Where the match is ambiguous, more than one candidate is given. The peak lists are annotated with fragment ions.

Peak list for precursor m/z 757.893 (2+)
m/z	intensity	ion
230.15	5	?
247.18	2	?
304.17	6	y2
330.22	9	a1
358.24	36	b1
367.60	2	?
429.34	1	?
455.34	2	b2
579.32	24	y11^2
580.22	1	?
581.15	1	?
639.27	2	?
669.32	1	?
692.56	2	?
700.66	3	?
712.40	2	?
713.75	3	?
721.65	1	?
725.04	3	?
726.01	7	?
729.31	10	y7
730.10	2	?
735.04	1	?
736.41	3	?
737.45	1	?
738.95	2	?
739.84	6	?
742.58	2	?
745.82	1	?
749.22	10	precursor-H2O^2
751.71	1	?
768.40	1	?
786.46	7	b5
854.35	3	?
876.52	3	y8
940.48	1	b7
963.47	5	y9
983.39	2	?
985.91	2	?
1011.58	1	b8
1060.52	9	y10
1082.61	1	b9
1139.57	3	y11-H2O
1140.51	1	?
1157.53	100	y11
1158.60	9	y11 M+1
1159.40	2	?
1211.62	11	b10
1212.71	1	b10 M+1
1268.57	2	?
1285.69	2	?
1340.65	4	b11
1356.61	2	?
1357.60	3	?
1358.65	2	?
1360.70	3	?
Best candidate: [+229.1629]-QPPSFPGAAEER
Reliability: secure, 99%
Other contenders: n/a
PTMs: a TMT 6/10/11-plex tag on the N-terminus | Molecular formula: C64[13C]4H104N17[15N]O21 | Calculated mass: 1513.7728 Da | Intensity explained: 76% | Protein: General transcription factor 3C polypeptide 1 (GTF3C1, Q12789) | Location: 531-542 | Order not fixed by the main ion series: P6-G7

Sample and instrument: The sample is from Homo sapiens. The sample: fraction: 17. Peptides were generated by digestion with trypsin. The measurements used Orbitrap Fusion Lumos as the mass spectrometer and CID for fragmentation. Fragments were measured at unit resolution, so match them within 0.5 m/z.